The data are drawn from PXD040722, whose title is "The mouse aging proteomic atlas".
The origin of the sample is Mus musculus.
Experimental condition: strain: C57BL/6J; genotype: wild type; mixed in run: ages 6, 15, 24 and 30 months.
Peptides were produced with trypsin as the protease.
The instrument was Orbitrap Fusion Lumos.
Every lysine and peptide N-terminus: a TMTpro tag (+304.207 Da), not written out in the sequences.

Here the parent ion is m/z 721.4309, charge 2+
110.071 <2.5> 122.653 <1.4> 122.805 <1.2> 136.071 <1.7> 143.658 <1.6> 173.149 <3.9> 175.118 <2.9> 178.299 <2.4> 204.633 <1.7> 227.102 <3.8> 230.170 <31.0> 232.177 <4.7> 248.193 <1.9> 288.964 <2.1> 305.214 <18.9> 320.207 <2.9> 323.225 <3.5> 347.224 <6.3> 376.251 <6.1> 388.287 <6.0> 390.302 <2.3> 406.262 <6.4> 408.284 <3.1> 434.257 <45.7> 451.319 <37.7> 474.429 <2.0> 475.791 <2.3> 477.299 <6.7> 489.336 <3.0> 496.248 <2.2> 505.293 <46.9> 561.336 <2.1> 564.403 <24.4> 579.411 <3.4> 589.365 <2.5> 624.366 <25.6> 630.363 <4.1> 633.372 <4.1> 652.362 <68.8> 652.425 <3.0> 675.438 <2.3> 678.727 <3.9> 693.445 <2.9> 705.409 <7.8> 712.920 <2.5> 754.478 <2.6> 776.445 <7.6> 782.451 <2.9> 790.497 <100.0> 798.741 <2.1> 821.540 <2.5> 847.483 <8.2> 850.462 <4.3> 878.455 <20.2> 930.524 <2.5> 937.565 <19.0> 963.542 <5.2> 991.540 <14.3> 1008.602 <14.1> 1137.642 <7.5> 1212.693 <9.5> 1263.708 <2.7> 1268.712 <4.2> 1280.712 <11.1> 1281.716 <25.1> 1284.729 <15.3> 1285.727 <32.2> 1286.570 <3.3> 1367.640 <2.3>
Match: EAFPELK
Assignment confidence: 0.99
Modified residues: only the fixed ones | Monoisotopic mass: 1440.8474 Da | Precursor error: -0.1 ppm | Intensity explained: 63% | Cleavages seen: 6 of 6 | Protein match: Titin (Ttn, A2ASS6) | Location: 11544-11550 | Species: Mus musculus | Neutral mass: 1440.847 Da | Order not shown by the fragments: none
Peak assignments: y1 (451.319), y2 (564.403), y3 (693.445), y4 (790.497), y5 (937.565), y6 (1008.602), b1 (434.257), b2 (505.293), b3 (652.362), b5 (878.455), b6 (991.540), y3-H2O (675.438), a1 (406.262), a2 (477.299), a3 (624.366), a5 (850.462), a6 (963.542), prec-NH3^2+ (712.920), PE internal (227.102), intact tag (305.214)